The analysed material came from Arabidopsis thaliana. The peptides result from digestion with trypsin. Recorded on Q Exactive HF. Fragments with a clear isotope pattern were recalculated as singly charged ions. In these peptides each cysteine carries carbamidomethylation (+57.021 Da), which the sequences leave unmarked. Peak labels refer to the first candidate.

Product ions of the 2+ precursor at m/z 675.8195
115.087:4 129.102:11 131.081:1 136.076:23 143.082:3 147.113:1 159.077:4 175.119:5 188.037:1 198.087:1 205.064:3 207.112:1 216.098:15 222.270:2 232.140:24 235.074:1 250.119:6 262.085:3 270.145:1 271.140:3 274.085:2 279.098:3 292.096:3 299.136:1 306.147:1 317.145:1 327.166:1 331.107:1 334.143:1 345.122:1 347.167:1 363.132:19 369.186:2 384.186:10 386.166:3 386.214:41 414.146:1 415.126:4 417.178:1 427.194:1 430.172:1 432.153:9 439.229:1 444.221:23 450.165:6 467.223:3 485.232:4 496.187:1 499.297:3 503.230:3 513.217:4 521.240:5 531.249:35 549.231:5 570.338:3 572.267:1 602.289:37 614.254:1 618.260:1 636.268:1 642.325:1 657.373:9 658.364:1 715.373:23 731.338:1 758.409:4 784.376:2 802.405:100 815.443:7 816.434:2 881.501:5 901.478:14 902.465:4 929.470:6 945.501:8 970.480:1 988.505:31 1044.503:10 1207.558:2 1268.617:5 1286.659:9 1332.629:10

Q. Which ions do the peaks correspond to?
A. 131.081 -> a2, 159.077 -> b2, 175.119 -> y1, 198.087 -> b3-H2O, 205.064 -> int GM(ox), 216.098 -> b3, 232.140 -> y2, 235.074 -> int M(ox)S, 262.085 -> int GGM(ox), 274.085 -> int GM(ox)S-H2O, 292.096 -> int GM(ox)S, 299.136 -> b4-CH4SO, 334.143 -> int M(ox)SV, 345.122 -> b4-H2O, 347.167 -> y3, 363.132 -> b4, 386.166 -> b5-CH4SO, 427.194 -> y4-NH3, 432.153 -> b5-H2O, 444.221 -> y4, 450.165 -> b5, 485.232 -> b6-CH4SO, 521.240 -> a6, 531.249 -> y5, 549.231 -> b6, 572.267 -> b7-CH4SO, 602.289 -> y6, 618.260 -> b7-H2O, 636.268 -> b7, 715.373 -> y7, 731.338 -> b8-H2O, 802.405 -> y8, 901.478 -> y9, 988.505 -> y10

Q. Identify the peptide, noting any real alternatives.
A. TGGM(ox)SVSLASPDGR
Confidence: 99%